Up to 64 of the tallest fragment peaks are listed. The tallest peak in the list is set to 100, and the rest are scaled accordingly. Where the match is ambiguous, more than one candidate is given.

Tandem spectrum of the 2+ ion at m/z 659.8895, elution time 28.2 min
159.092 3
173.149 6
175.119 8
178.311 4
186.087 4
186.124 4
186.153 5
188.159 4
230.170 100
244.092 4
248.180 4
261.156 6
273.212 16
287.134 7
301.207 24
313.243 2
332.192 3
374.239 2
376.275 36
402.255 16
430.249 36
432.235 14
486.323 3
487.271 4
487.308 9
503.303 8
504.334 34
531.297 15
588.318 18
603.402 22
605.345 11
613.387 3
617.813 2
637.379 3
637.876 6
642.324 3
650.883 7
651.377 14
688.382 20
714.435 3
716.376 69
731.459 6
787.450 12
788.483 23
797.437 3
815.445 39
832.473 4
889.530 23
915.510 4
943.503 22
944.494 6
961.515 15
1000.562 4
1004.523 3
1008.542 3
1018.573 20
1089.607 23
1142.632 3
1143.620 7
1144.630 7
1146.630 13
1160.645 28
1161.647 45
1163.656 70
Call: (+229.16)-AETGQVQK(+229.16)
Conf.: 99%
Chemical formula: C51[13C]8H101N13[15N]2O18
Calculated monoisotopic mass: 1317.7658 Da
Intensity explained: 66%
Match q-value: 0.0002
Peptide ends: one end was not made by the enzyme
Fragment assignments:
186.087 → int. GQ
230.170 → whole tag
273.212 → a1
287.134 → int. TGQ
301.207 → b1
376.275 → y1
402.255 → a2
430.249 → b2
486.323 → y2-18
487.308 → y2-17
503.303 → a3
504.334 → y2
531.297 → b3
588.318 → b4
603.402 → y3
650.883 → parent-18^2
651.377 → parent-17^2
688.382 → a5
714.435 → y4-17
716.376 → b5
731.459 → y4
787.450 → a6
788.483 → y5
797.437 → b6-18
815.445 → b6
889.530 → y6
915.510 → a7
943.503 → b7
1000.562 → y7-18
1018.573 → y7

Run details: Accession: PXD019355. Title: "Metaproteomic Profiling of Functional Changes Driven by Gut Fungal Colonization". Organism: Mus musculus. Sample conditions: material: jejunal tissue. The digestion used trypsin. Fragment spectra were generated by HCD and measured on Orbitrap Fusion Lumos.